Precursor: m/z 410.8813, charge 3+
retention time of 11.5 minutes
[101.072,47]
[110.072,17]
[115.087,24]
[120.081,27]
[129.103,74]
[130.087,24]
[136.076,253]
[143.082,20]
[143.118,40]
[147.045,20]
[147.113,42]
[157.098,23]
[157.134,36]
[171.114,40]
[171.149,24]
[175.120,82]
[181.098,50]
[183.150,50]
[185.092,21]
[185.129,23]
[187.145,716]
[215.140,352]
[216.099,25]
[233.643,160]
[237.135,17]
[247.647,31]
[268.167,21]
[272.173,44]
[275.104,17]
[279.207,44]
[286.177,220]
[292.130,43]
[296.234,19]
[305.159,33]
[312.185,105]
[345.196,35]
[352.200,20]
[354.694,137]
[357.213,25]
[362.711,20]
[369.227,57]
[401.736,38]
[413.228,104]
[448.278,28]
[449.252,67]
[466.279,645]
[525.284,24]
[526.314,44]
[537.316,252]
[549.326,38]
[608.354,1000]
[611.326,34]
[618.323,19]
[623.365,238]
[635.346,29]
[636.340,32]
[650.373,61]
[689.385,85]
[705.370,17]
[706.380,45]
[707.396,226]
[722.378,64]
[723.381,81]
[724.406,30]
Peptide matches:
  YQNTTPLTHR: 99%
PTMs: none | Molecular formula: C53H83N17O17 | Explained intensity: 20% | Backbone bonds with an ion: 6 of 9 | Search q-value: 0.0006 | Observed mass: 1229.622 Da | Order not fixed by the main ion series: Y1-Q2, N3-T4, T8-H9
Peak annotations:
ion	m/z
Q immonium	101.072
H immonium	110.072
Y immonium	136.076
y(1)+	175.120
b(2)-NH3+	275.104
b(2)+	292.130
y(5)++	312.185
y(6)++	362.711
y(3)+	413.228
y(9)-H2O++	525.284
y(4)+	526.314
y(5)+	623.365
y(6)-NH3+	707.396
y(6)+	724.406

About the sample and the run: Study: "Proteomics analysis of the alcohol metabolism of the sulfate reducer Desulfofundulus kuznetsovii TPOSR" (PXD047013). Sample origin: Desulfofundulus sp. TPOSR. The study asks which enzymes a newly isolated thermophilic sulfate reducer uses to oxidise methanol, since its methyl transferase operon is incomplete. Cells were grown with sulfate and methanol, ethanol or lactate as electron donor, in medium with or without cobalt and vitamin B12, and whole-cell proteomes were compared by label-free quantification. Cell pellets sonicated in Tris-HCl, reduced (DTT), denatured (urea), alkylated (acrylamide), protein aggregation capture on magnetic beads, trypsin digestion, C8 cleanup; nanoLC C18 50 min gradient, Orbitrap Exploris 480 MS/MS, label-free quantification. The sample: strain: TPOSR (DSM 110707); genome: GCF_011393055.1; material: cells; treatment: lactate (20 mM) as electron donor; time: mid-exponential phase. The enzyme used for digestion was trypsin. Run on Orbitrap Exploris 480, fragmented with HCD.